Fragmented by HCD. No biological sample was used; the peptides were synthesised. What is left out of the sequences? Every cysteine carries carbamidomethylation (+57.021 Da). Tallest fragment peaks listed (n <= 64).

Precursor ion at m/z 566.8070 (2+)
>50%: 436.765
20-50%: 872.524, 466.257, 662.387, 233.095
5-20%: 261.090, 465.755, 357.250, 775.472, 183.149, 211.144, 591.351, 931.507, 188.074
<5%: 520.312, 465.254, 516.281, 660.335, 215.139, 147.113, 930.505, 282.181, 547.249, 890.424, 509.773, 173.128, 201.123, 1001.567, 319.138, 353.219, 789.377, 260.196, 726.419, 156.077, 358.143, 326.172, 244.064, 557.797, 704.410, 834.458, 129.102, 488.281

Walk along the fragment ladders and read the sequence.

Neutral mass 1131.599 Da (precursor m/z 566.8070, 2+).

y ions, from the C-terminus, starting at water plus a proton (19.018):
y1 147.113: +128.095 = K
y2 260.196: +113.083 = L/I
y3 357.250: +97.054 = P
y4 520.312: +163.062 = Y
y5 591.351: +71.039 = A
y6 662.387: +71.036 = A
y7 775.472: +113.085 = L/I
y8 872.524: +97.052 = P
y9 1001.567: +129.043 = E
Gap from the last y ion to MH+: 131.04 = M

Reading from the N-terminal end, the b series starts at a proton (1.007):
b2 261.090: +260.083 = a gap that may be E + M (this step gives no order)
b3 358.143: +97.053 = P

The matched peptide is MEPLAAYPLK, calculated mass 1131.600 Da. Caveat: nothing in these steps tells L from I.

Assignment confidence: firm, 99%
Peak annotations: 129.10 = y_1-H2O, 147.11 = y_1, 183.15 = PL-CO internal, 211.14 = PL internal, 233.10 = a_2, 260.20 = y_2, 261.09 = b_2, 282.18 = PLA internal, 353.22 = PLAA internal, 357.25 = y_3, 358.14 = b_3, 436.77 = y_8^2+, 516.28 = PLAAY internal, 520.31 = y_4, 557.80 = precursor-H2O^2+, 591.35 = y_5, 662.39 = y_6, 775.47 = y_7, 872.52 = y_8, 1001.57 = y_9